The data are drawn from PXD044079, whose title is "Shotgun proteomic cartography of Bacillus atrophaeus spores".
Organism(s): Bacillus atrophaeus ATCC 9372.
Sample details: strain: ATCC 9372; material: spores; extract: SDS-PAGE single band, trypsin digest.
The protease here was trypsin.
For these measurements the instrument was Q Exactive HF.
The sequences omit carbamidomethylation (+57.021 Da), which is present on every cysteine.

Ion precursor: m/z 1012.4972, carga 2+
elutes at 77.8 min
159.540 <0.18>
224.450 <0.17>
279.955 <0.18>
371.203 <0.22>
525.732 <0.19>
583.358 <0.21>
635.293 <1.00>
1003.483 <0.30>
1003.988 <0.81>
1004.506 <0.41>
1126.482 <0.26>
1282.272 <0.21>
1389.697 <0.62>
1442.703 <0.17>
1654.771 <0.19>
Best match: VRDVILAMTSSTDSQMNR
Assignment confidence: 0.60
Not ruled out: something unlisted, probability 0.40
Interpreted peaks: 371.20 = b3 | 583.36 = b5 | 635.29 = y5 | 1003.48 = parent-H2O++ | 1003.99 = parent-NH3++ | 1126.48 = y10 | 1389.70 = b13